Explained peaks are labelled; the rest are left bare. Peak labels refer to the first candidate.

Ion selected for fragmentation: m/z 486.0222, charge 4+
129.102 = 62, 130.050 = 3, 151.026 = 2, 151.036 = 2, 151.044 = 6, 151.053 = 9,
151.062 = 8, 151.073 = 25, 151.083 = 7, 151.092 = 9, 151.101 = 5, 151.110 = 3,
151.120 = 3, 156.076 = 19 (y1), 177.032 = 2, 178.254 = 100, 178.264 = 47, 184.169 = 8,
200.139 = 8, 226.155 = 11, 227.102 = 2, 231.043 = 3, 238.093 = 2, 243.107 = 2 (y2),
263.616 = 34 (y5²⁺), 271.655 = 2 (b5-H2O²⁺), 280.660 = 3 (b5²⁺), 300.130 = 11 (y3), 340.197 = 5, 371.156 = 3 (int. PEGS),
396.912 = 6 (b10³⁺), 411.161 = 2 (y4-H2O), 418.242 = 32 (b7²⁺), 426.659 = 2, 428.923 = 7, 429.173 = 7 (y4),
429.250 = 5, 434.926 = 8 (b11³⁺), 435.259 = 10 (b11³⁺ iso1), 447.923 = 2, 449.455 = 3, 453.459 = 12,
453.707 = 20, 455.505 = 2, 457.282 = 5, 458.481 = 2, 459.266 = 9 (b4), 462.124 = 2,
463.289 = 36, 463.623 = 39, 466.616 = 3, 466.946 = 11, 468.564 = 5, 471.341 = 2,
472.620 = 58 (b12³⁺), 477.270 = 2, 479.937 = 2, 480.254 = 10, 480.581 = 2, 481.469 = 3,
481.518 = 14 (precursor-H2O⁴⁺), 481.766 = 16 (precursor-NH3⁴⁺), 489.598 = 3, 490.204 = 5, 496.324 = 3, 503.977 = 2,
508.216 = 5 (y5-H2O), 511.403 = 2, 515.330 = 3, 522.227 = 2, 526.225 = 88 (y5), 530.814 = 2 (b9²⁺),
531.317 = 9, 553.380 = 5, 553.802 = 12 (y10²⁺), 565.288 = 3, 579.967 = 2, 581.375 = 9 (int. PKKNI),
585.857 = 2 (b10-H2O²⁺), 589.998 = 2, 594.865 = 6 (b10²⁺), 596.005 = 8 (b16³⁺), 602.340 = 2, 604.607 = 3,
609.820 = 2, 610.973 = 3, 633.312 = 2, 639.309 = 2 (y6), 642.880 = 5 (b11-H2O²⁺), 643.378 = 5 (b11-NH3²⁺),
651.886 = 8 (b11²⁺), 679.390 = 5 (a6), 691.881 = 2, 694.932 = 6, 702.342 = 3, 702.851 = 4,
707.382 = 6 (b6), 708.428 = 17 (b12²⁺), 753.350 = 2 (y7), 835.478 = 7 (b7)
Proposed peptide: RSSKTFKPKKNIPEGSH (high)
Modifications: none | Chemical formula: C85H141N27O25 | Calculated monoisotopic mass: 1940.0592 Da | Intensity explained: 43% | Bonds covered: 12 of 16 | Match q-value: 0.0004 | Observed mass: 1940.060 Da | Order not shown by the fragments: R1-K4, P8-K9

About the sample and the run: The biological source of the sample is Homo sapiens. Sample conditions: material: brain tumor tissue; clinical group: medulloblastoma; extract: HLA class II immunoprecipitation (Tü39 and L243). Peptides analyzed as is, no protease digest. Spectra were recorded on Orbitrap Fusion Lumos using HCD fragmentation.